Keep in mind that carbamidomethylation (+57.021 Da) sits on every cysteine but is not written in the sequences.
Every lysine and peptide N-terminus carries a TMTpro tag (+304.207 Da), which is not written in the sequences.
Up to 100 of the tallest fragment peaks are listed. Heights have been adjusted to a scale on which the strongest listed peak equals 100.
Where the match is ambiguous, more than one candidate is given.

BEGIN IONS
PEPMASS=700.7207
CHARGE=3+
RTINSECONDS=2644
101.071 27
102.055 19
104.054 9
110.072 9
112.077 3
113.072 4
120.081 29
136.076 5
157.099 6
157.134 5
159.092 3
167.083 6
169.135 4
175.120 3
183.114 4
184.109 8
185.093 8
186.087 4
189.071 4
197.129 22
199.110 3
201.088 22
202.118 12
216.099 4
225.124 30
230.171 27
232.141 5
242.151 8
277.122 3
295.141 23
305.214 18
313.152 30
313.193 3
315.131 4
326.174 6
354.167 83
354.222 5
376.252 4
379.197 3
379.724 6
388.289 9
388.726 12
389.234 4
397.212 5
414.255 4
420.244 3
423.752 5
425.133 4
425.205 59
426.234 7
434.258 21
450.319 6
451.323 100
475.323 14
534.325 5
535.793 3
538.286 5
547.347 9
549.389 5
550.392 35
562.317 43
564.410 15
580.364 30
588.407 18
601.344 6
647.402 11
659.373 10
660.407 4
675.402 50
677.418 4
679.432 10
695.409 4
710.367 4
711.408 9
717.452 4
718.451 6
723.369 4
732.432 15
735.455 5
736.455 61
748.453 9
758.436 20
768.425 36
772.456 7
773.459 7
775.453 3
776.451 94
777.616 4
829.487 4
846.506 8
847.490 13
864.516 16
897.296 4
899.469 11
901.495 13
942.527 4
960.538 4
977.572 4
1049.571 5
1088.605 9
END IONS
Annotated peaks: y1+ +K (451.32), y2+ +E (580.36), y3+ +M (711.41), y4+ +G (768.43), y5+ +M (899.47), b1+ +E (434.26), b2+ +Q (562.32), b3+ +L (675.40), b4+ +T (776.45), b6+ +PS (960.54), b7+ +Q (1088.61), b4-H2O+ (758.44), b6-H2O+ (942.53), a2+ (534.33), a3+ (647.40), a4+ (748.45), int(PSQ-H2O) (295.14), int(PSQ) (313.15), int(PSQL) (426.23), Q immonium (101.07), E immonium (102.06), M immonium (104.05), whole tag (305.21)
Sequence: EQLTPSQLMGMEK, probability 0.99
Precursor mass error: +7.2 ppm; Protein: Transcription factor A, mitochondrial (Tfam, P40630); Residues: 118-130; Organism: Mus musculus; Stretches of unproven order: P5-S6

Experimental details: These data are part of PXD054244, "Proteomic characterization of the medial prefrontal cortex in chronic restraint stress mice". Organism of origin: Mus musculus. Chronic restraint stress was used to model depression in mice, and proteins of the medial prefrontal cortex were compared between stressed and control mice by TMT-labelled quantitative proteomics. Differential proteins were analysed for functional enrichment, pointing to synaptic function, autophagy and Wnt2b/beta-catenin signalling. Sample conditions: material: medial prefrontal cortex. Proteins were proteolysed with trypsin. The mass spectrometer used for acquisition was Orbitrap Fusion Lumos.